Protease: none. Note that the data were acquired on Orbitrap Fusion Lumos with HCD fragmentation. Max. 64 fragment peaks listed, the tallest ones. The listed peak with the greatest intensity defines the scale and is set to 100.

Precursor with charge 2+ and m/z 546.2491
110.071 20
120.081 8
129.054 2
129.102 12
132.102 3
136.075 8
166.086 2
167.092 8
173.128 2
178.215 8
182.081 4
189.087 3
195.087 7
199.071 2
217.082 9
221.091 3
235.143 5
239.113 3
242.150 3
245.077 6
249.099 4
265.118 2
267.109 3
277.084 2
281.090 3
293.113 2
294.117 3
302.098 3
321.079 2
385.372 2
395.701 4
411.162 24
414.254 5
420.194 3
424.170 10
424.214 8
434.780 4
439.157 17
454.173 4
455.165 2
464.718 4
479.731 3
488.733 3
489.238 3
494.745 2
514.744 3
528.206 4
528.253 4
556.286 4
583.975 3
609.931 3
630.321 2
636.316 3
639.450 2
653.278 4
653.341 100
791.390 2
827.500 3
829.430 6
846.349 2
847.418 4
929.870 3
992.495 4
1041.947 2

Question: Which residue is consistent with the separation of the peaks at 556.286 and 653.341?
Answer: A difference of 97.055 is observed; it matches proline (P), residue mass 97.053.

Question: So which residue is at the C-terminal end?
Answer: Residue: tyrosine (Y).

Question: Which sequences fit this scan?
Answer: DEGHPFRAY
Estimated confidence: almost certain
Alternatives: none

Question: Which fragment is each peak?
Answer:
immonium H 110.07
immonium F 120.08
immonium Y 136.08
int. GH-CO 167.09
y1+ 182.08
int. GH 195.09
a2+ 217.08
b2+ 245.08
b3+ 302.10
y6++ 395.70
a4+ 411.16
b7++ 420.19
y7++ 424.21
b4+ 439.16
y8-H2O++ 479.73
y8++ 488.73
y8++ M+1 489.24
y4+ 556.29
y5-NH3+ 636.32
y5+ 653.34
y7+ 847.42

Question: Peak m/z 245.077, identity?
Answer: The peak at m/z 245.077 comes from b2+, that is, the first 2 residues (DE), charge 1+.

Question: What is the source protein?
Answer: Reticulon-4 (RTN4, Q9NQC3), residues 1068 to 1076.

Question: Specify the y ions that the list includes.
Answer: y1, y4, y5, y6, y7 and y8.